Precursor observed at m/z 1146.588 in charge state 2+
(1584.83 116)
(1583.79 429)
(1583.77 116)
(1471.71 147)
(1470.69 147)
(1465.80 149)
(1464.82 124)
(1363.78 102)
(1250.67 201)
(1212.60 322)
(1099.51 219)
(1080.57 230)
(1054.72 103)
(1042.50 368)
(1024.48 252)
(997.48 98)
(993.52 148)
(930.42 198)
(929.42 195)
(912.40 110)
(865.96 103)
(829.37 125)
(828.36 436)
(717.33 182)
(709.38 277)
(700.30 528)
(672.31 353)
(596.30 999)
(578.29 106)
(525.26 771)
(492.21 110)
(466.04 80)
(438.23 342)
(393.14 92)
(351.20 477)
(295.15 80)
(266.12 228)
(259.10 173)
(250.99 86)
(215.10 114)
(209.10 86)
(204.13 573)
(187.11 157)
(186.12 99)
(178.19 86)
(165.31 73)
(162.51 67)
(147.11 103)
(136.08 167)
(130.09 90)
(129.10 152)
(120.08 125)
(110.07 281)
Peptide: DVYGGAHQTLGLSGNLIASSFGK - 99%
PTMs: none
Monoisotopic mass: 2291.1546 Da
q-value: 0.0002
Measured neutral mass: 2291.161 Da
Peaks accounted for:
- 110.07: imm(H)
- 120.08: imm(F)
- 129.10: y1-H2O
- 130.09: y1-NH3
- 136.08: imm(Y)
- 147.11: y1
- 186.12: y2-H2O
- 187.11: a2
- 204.13: y2
- 209.10: int. AH
- 215.10: b2
- 259.10: int. SGN
- 266.12: int. HQ
- 351.20: y3
- 438.23: y4
- 492.21: b5
- 525.26: y5
- 578.29: y6-H2O
- 596.30: y6
- 672.31: a7
- 700.30: b7
- 709.38: y7
- 828.36: b8
- 929.42: b9
- 930.42: b9 isotope
- 993.52: y10
- 1024.48: b10-H2O
- 1042.50: b10
- 1080.57: y11
- 1099.51: b11
- 1212.60: b12
- 1250.67: y13
- 1363.78: y14
- 1464.82: y15
- 1470.69: b15
- 1583.79: b16

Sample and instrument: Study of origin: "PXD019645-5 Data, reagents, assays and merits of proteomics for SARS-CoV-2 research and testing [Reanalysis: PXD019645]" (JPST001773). Proteolytic enzyme: trypsin. These spectra were measured on Orbitrap Fusion Lumos.